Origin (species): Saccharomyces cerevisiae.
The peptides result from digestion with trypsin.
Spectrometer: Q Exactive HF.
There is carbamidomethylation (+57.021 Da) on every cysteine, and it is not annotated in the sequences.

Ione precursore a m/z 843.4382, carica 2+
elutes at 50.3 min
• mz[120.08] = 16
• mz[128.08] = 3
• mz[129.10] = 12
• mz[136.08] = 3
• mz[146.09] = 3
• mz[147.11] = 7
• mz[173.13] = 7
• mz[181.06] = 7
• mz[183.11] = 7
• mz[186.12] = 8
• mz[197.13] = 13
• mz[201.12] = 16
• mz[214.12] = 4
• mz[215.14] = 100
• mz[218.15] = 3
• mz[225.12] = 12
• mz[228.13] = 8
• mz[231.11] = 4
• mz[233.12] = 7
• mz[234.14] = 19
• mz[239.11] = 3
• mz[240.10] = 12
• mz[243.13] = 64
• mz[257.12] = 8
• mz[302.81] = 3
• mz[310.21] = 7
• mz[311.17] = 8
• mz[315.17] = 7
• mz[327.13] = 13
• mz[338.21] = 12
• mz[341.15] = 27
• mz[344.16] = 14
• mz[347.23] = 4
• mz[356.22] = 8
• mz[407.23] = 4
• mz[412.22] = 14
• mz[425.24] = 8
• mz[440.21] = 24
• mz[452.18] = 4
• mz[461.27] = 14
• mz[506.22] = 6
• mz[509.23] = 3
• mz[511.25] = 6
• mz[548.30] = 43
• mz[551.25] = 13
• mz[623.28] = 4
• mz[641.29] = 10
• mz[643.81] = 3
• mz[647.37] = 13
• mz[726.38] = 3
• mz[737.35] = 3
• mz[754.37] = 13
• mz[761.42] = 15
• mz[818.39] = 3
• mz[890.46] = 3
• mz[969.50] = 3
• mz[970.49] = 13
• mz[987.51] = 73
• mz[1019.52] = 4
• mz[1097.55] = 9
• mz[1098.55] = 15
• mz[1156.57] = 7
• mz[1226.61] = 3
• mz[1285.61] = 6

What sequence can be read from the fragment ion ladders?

Neutral mass 1684.862 Da (precursor m/z 843.4382, 2+).

Here is the y series, read from the C-terminus and starting from water plus a proton (19.018):
y1 147.11: +128.09 = K
y2 234.14: +87.03 = S
y3 347.23: +113.09 = L/I
y4 461.27: +114.04 = N
y5 548.30: +87.03 = S
y6 647.37: +99.07 = V
y7 761.42: +114.05 = N
y8 890.46: +129.04 = E
y9 987.51: +97.05 = P
End of the y ladder to MH+: 698.36 = residues not identified by this step

The b series is read from the N-terminus and starts from a proton (1.007):
b2 243.13: +242.12 = possibly E + L/I, or K + N (order not shown)
b3 356.22: +113.09 = L/I

From b 356.22, y 987.51 and the neutral mass: 343.15 = residues not identified by this step

What the steps support is <242.12>L<343.15>PENVSNLSK; they leave the rest open. L = Leu or Ile.

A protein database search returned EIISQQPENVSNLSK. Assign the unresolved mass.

- EI: calculated 242.127, observed 242.12
- SQQ: calculated 343.149, observed 343.15
Calculated mass 1684.863 Da; observed 1684.862 Da.

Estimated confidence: near certain
Fragment ions: [(129.10, "y1-H2O"), (147.11, "y1"), (173.13, "int. IS-CO"), (183.11, "int. IS-H2O"), (186.12, "int. NV-CO"), (201.12, "int. IS"), (214.12, "int. NV"), (215.14, "a2"), (225.12, "b2-H2O"), (228.13, "int. NL"), (234.14, "y2"), (243.13, "b2"), (257.12, "int. QQ"), (315.17, "int. SNL"), (338.21, "b3-H2O"), (341.15, "int. PEN"), (344.16, "int. SQQ"), (347.23, "y3"), (356.22, "b3"), (425.24, "b4-H2O"), (440.21, "int. PENV"), (461.27, "y4"), (548.30, "y5"), (641.29, "int. PENVSN"), (647.37, "y6"), (761.42, "y7"), (890.46, "y8"), (969.50, "y9-H2O"), (970.49, "y9-NH3"), (987.51, "y9"), (1097.55, "y10-H2O"), (1098.55, "y10-NH3"), (1226.61, "y11-NH3")]